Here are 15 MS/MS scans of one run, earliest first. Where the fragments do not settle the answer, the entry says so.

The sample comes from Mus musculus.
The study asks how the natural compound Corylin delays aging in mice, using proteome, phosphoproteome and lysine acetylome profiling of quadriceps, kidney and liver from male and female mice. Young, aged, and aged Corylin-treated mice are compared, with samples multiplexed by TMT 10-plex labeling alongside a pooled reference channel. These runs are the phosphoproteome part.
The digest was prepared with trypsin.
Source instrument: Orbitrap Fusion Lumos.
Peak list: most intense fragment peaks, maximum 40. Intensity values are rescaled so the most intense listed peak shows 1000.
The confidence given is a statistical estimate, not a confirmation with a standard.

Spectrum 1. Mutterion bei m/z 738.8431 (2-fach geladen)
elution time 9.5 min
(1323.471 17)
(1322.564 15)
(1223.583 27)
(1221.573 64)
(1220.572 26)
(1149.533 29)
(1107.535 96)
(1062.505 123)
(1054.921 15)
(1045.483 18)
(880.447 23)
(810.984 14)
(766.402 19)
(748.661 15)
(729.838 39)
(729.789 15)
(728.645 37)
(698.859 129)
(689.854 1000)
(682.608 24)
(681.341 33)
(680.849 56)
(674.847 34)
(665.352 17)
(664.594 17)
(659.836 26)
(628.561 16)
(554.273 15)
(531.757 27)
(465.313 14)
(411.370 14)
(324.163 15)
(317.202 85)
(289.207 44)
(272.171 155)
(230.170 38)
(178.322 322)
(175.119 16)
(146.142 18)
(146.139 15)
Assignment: [TMT6plex]-SPGGHTNSAS[Phospho]PR (fairly high) or [TMT6plex]-SPGGHTNS[Phospho]ASPR (very low)
Labelled peaks, taking the likeliest candidate: y1 at 175.119 | cleaved tag at 230.170 | y2 at 272.171 | a1 at 289.207 | b1 at 317.202 | y11-H3PO4^2+ at 531.757 | b10-H3PO4^2+ at 554.273 | b5 at 665.352 | prec-H3PO4^2+ at 689.854 | prec-H2O^2+ at 729.838 | b6 at 766.402 | b7 at 880.447 | y11-H3PO4 at 1062.505 | b10-H3PO4 at 1107.535

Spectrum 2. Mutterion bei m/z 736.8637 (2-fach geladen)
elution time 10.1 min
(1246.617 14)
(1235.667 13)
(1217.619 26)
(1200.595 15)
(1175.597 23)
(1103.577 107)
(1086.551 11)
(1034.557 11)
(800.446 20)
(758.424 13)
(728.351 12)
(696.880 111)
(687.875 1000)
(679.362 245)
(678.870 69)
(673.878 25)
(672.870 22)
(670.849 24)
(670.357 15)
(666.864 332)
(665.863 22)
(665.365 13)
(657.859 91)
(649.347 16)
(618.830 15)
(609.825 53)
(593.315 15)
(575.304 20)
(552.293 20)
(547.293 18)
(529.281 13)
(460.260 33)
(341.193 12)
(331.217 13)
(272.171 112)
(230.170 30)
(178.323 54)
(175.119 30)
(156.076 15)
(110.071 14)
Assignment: [TMT6plex]-TESPRPHS[Phospho]PR (high)
Labelled peaks: imm H at 110.071 | y1 at 175.119 | cleaved tag at 230.170 | y2 at 272.171 | b1 at 331.217 | y3-H3PO4 at 341.193 | b2 at 460.260 | b3-H2O at 529.281 | b3 at 547.293 | b8-H3PO4^2+ at 552.293 | y5-H3PO4 at 575.304 | prec-H3PO4^2+ at 687.875 | prec-NH3^2+ at 728.351 | b5 at 800.446 | b7 at 1034.557 | b8-H3PO4 at 1103.577

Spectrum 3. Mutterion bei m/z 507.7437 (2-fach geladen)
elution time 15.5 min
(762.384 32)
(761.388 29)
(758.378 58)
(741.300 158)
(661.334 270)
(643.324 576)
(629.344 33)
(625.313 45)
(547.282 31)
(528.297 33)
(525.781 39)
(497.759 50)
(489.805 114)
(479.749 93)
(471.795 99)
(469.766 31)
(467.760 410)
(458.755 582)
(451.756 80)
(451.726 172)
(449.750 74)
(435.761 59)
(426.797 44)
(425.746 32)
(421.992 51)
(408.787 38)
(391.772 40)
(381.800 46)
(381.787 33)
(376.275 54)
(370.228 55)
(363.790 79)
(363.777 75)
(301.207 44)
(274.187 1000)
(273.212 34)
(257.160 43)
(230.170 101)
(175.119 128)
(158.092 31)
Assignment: [TMT6plex]-AS[Phospho]SADVR (high)
Labelled peaks: y1-NH3 at 158.092 | y1 at 175.119 | cleaved tag at 230.170 | y2-NH3 at 257.160 | a1 at 273.212 | y2 at 274.187 | b1 at 301.207 | b2-H3PO4 at 370.228 | prec-H3PO4^2+ at 458.755 | b4-H3PO4 at 528.297 | y5 at 547.282 | b5-H3PO4 at 643.324 | b5 at 741.300

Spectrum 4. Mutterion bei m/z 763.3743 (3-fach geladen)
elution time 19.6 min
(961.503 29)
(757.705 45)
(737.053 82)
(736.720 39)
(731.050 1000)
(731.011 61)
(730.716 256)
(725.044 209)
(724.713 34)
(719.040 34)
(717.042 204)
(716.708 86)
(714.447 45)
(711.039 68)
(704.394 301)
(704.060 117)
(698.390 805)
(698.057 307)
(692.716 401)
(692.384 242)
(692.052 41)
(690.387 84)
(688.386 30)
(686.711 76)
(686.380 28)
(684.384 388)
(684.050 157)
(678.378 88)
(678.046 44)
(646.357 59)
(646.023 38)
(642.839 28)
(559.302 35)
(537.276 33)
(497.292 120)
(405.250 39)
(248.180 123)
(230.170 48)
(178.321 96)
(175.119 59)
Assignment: [TMT6plex]-TRPRS[Phospho]PS[Phospho]PVSSERSLSR (low) or [TMT6plex]-T[Phospho]RPRSPS[Phospho]PVSSERSLSR (very low)
Labelled peaks, taking the likeliest candidate: y1 at 175.119 | cleaved tag at 230.170 | b5-H3PO4^2+ at 405.250 | b7-H3PO4^2+ at 537.276 | y10^2+ at 559.302 | prec-H3PO4^3+ at 730.716 | prec-NH3^3+ at 757.705

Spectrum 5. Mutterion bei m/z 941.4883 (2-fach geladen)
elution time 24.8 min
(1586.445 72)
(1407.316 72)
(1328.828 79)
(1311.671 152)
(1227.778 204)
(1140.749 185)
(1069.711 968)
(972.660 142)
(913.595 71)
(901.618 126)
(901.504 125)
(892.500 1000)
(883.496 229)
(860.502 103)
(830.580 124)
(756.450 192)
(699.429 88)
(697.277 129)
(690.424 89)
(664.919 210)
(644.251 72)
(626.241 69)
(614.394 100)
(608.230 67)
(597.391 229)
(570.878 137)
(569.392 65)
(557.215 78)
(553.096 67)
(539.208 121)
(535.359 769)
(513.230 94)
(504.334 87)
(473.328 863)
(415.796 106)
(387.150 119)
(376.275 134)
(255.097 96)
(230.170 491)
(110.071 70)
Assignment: [Acetyl]-TENS[Phospho]TSAPAAK[TMT6plex]PK[TMT6plex] (high)
Labelled peaks: cleaved tag at 230.170 | b2-H2O at 255.097 | y1 at 376.275 | b3 at 387.150 | y2 at 473.328 | y6^2+ at 535.359 | b5-H3PO4 at 557.215 | y7^2+ at 570.878 | int(PAAK[TMT6plex]) at 597.391 | y8^2+ at 614.394 | b6-H3PO4 at 644.251 | y9^2+ at 664.919 | y10-H3PO4^2+ at 699.429 | y11-H3PO4^2+ at 756.450 | y3 at 830.580 | prec-H3PO4^2+ at 892.500 | y4 at 901.618 | y5 at 972.660 | y6 at 1069.711 | y7 at 1140.749 | y8 at 1227.778 | b11-H3PO4 at 1311.671 | y9 at 1328.828

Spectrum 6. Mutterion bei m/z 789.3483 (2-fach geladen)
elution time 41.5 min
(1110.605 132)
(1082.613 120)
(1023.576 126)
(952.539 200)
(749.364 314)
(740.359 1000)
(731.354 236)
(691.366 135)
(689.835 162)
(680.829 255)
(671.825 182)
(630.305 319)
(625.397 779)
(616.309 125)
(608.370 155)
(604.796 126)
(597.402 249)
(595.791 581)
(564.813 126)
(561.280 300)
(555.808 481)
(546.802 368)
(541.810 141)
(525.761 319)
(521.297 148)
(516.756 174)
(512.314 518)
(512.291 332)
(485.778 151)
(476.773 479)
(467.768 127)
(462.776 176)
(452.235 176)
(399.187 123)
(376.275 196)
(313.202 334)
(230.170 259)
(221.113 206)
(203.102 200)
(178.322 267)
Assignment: [TMT6plex]-RGS[Phospho]LPTEASC[Methylthio]TT (high)
Labelled peaks: y2-H2O at 203.102 | y2 at 221.113 | cleaved tag at 230.170 | int(PTEA) at 399.187 | b6-H2O^2+ at 452.235 | b7-H3PO4^2+ at 476.773 | b8-H3PO4^2+ at 512.291 | b3-H3PO4 at 512.314 | b7-H2O^2+ at 516.756 | b7^2+ at 525.761 | b9-H3PO4^2+ at 555.808 | b8^2+ at 561.280 | b9-H2O^2+ at 595.791 | b9^2+ at 604.796 | b4-H3PO4 at 625.397 | b10-H3PO4^2+ at 630.305 | b11-H3PO4^2+ at 680.829 | prec-H3PO4^2+ at 740.359 | b7-H3PO4 at 952.539 | b8-H3PO4 at 1023.576 | b9-H3PO4 at 1110.605

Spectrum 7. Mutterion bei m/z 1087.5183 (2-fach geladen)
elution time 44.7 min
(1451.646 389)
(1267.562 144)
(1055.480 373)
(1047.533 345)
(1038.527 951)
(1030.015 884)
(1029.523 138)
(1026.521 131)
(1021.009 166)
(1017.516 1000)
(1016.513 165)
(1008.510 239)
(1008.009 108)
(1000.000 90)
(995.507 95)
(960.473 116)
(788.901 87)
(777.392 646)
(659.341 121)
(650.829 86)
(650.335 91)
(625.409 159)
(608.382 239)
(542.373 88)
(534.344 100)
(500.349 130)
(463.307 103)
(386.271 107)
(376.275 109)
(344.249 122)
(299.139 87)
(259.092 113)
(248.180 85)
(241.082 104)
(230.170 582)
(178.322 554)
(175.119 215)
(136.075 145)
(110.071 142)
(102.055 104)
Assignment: [TMT6plex]-RRT[Phospho]PSPDYDLYYYR (fairly high)
Labelled peaks: imm Y at 136.075 | y1 at 175.119 | cleaved tag at 230.170 | b1 at 386.271 | b2 at 542.373 | b3-H3PO4 at 625.409 | b9-H3PO4^2+ at 650.335 | y5 at 777.392 | prec-H3PO4^2+ at 1038.527 | y7 at 1055.480 | y9 at 1267.562 | y11 at 1451.646

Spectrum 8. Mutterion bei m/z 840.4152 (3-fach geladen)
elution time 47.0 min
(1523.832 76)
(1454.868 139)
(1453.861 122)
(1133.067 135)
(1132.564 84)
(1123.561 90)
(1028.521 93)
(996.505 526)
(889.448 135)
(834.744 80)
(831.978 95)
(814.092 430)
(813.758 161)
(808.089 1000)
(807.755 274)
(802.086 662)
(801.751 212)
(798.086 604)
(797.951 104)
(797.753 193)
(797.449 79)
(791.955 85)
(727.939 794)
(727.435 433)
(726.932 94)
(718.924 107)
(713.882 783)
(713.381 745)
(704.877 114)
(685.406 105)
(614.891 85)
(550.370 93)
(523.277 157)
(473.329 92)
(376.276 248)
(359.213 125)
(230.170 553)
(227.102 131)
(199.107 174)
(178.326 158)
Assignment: [TMT6plex]-ETQSVDRLPST[Phospho]PTTTAC[Methylthio]K[TMT6plex] (medium) or [TMT6plex]-ETQSVDRLPS[Phospho]TPTTTAC[Methylthio]K[TMT6plex] (very low)
Labelled peaks, taking the likeliest candidate: cleaved tag at 230.170 | b1 at 359.213 | y1 at 376.276 | b7^2+ at 523.277 | b11-H3PO4^2+ at 713.381 | b11-H3PO4^2+ isotope at 713.882 | prec-H3PO4^3+ at 807.755 | prec-NH3^3+ at 834.744 | b6 at 889.448 | y7 at 996.505 | b7-NH3 at 1028.521

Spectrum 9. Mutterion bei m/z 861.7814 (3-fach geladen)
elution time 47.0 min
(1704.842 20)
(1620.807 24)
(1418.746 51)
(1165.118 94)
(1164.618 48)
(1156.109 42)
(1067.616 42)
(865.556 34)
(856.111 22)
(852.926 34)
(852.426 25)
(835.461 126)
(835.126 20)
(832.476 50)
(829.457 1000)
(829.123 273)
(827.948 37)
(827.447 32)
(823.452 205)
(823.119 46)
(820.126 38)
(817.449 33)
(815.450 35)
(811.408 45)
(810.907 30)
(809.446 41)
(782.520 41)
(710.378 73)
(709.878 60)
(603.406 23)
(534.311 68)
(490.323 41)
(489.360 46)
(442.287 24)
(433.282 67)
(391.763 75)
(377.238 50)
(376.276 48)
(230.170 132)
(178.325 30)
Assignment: [TMT6plex]-FIINDREVSDSDT[Phospho]HRIK[TMT6plex] (high)
Labelled peaks: cleaved tag at 230.170 | y1 at 376.276 | b1 at 377.238 | y4^2+ at 391.763 | y5-H3PO4^2+ at 433.282 | y2 at 489.360 | b2 at 490.323 | y7-H3PO4^2+ at 534.311 | b3 at 603.406 | b10^2+ at 709.878 | b10^2+ isotope at 710.378 | y4 at 782.520 | b12^2+ at 810.907 | b12^2+ isotope at 811.408 | b5-NH3 at 815.450 | y12-H3PO4^2+ at 827.447 | y12-H3PO4^2+ isotope at 827.948 | prec-H3PO4^3+ at 829.123 | b5 at 832.476 | b13-H3PO4^2+ at 852.426 | b13-H3PO4^2+ isotope at 852.926 | prec-NH3^3+ at 856.111 | y5-H3PO4 at 865.556 | y7-H3PO4 at 1067.616 | b10 at 1418.746 | b12 at 1620.807

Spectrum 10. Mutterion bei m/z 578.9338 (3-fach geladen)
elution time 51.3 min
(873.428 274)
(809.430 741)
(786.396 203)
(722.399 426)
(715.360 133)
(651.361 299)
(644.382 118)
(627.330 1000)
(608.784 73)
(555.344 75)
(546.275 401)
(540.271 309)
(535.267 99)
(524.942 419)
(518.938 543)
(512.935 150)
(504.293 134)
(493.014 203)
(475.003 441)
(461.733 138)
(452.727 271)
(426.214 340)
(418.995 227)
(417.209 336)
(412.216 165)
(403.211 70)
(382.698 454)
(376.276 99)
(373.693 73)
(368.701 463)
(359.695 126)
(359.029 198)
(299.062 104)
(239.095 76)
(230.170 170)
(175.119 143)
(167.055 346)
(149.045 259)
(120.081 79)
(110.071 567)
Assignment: [TMT6plex]-GGVS[Phospho]DHSAFM[Oxidation]FVR (high)
Labelled peaks: imm H at 110.071 | imm F at 120.081 | y1 at 175.119 | cleaved tag at 230.170 | b6-H3PO4^2+ at 382.698 | b7-H3PO4^2+ at 426.214 | b8-H3PO4^2+ at 461.733 | y4-CH4SO at 504.293 | b9-H3PO4^2+ at 535.267 | prec-H3PO4^3+ at 546.275 | b10-H3PO4^2+ at 608.784 | b5-H3PO4 at 627.330 | y5-CH4SO at 651.361 | y5 at 715.360 | y6-CH4SO at 722.399 | y6 at 786.396 | y7-CH4SO at 809.430 | y7 at 873.428

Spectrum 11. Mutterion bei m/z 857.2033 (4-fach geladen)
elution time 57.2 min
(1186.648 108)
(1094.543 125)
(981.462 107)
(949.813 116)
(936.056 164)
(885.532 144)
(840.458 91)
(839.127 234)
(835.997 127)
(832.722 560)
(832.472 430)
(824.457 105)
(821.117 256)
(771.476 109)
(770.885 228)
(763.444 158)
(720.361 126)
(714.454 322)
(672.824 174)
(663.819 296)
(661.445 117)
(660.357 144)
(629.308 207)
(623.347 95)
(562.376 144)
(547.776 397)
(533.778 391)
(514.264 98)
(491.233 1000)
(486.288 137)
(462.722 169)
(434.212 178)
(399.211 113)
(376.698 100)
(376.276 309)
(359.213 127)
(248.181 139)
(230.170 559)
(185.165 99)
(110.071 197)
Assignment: [TMT6plex]-NAAHEDGGIYSLTVENPAGTK[TMT6plex]T[Phospho]VSVK[TMT6plex] (low) or [TMT6plex]-NAAHEDGGIYSLTVENPAGT[Phospho]K[TMT6plex]TVSVK[TMT6plex] (low)
Labelled peaks, taking the likeliest candidate: imm H at 110.071 | cleaved tag at 230.170 | y1 at 376.276 | b5^2+ at 376.698 | b6^2+ at 434.212 | b7^2+ at 462.722 | b3 at 486.288 | b8^2+ at 491.233 | b9^2+ at 547.776 | y3 at 562.376 | b4 at 623.347 | b10^2+ at 629.308 | y4 at 661.445 | b11-H2O^2+ at 663.819 | b11^2+ at 672.824 | y10-H3PO4^2+ at 714.454 | b12-H2O^2+ at 720.361 | y10^2+ at 763.444 | b13-H2O^2+ at 770.885 | y11-H3PO4^2+ at 771.476 | y12-H3PO4^2+ at 835.997 | y13-H3PO4^2+ at 885.532 | y14-H3PO4^2+ at 936.056 | b8 at 981.462 | b9 at 1094.543

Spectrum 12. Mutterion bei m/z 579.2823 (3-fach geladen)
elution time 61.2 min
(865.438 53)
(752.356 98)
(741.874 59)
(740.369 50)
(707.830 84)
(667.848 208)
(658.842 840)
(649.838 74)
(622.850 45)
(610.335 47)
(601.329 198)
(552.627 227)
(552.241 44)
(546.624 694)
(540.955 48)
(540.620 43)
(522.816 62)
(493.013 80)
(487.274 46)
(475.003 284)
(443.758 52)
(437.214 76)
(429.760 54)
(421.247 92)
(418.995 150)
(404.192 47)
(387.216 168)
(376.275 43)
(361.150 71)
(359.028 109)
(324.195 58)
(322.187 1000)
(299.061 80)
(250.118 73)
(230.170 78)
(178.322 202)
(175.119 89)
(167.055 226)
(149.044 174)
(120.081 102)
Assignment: [TMT6plex]-FNRGS[Phospho]LSLDDFR (high)
Labelled peaks: imm F at 120.081 | y1 at 175.119 | cleaved tag at 230.170 | y2 at 322.187 | b3^2+ at 324.195 | b5-H3PO4^2+ at 387.216 | y3 at 437.214 | b6-H3PO4^2+ at 443.758 | b7-H3PO4^2+ at 487.274 | prec-H3PO4^3+ at 546.624 | y4 at 552.241 | b9-H3PO4^2+ at 601.329 | b10-H3PO4^2+ at 658.842 | b10^2+ at 707.830 | y6 at 752.356 | y7 at 865.438

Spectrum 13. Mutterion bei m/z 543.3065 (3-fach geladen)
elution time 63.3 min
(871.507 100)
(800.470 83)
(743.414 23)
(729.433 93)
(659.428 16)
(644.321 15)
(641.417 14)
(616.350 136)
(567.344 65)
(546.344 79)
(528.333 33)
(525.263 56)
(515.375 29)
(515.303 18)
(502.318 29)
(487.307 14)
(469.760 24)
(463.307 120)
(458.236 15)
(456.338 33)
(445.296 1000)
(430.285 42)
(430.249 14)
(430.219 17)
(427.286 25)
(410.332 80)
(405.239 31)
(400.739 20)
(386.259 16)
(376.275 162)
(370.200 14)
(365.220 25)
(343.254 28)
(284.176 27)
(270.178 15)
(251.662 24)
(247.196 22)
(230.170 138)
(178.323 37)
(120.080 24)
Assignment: [TMT6plex]-SLGEIAALT[Phospho]SK[TMT6plex] (low) or [TMT6plex]-SLGEIAALTS[Phospho]K[TMT6plex] (very low)
Labelled peaks, taking the likeliest candidate: cleaved tag at 230.170 | y4-H2O^2+ at 370.200 | y1 at 376.275 | b2 at 430.285 | y2-H2O at 445.296 | y2 at 463.307 | b3 at 487.307 | y3-H3PO4 at 546.344 | b4 at 616.350 | y3 at 644.321 | y4-H3PO4 at 659.428 | b5 at 729.433 | b6 at 800.470 | b7 at 871.507

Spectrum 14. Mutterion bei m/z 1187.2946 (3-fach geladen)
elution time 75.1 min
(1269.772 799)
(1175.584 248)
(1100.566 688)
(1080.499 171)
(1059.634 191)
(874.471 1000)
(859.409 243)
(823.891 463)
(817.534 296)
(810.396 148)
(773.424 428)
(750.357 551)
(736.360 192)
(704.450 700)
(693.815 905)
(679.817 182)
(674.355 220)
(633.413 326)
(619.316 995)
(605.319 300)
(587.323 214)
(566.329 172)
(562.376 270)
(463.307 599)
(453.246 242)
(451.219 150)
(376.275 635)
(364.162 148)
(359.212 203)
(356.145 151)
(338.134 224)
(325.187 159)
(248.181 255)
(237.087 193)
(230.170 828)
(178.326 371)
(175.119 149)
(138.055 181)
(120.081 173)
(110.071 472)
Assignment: [TMT6plex]-EVESVTPEHC[Methylthio]IFASNTSALPINQIAAVSK[TMT6plex] (fairly high)
Labelled peaks: imm H at 110.071 | imm F at 120.081 | cleaved tag at 230.170 | int(PIN) at 325.187 | b1 at 359.212 | int(PEH) at 364.162 | y1 at 376.275 | int(PINQ) at 453.246 | y2 at 463.307 | y3 at 562.376 | int(PINQI) at 566.329 | b3 at 587.323 | b9^2+ at 619.316 | y4 at 633.413 | b4 at 674.355 | b10^2+ at 693.815 | y5 at 704.450 | b11^2+ at 750.357 | b5 at 773.424 | y6 at 817.534 | b12^2+ at 823.891 | b13^2+ at 859.409 | b6 at 874.471 | y8 at 1059.634 | b18-H2O^2+ at 1080.499 | b8 at 1100.566 | y10 at 1269.772

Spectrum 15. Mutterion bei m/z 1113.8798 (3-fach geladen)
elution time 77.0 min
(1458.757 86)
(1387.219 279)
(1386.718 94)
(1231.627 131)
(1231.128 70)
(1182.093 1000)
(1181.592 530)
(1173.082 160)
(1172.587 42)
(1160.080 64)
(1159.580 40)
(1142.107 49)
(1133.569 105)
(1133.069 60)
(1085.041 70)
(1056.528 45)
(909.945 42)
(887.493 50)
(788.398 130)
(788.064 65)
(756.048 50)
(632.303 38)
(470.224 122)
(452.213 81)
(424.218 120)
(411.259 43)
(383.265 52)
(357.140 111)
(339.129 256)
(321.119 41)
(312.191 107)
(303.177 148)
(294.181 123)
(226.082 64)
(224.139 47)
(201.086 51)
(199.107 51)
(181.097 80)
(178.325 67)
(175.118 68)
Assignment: [Acetyl]-ASSS[Phospho]LPTLVPPGPHC[Methylthio]LRPFTPESLAAIEQR (low) or [Acetyl]-ASS[Phospho]SLPTLVPPGPHC[Methylthio]LRPFTPESLAAIEQR (very low)
Labelled peaks, taking the likeliest candidate: y1 at 175.118 | b2 at 201.086 | int(VPP) at 294.181 | y2 at 303.177 | int(LPT) at 312.191 | b4-H3PO4 at 357.140 | int(PTLV) at 411.259 | b5-H3PO4 at 470.224 | y8 at 887.493 | y20^2+ at 1133.069 | y20^2+ isotope at 1133.569 | y21-H2O^2+ at 1172.587 | y21-NH3^2+ at 1173.082 | y21^2+ at 1181.592 | y21^2+ isotope at 1182.093 | y22^2+ at 1231.128 | y22^2+ isotope at 1231.627 | y25^2+ at 1386.718 | y25^2+ isotope at 1387.219 | y13 at 1458.757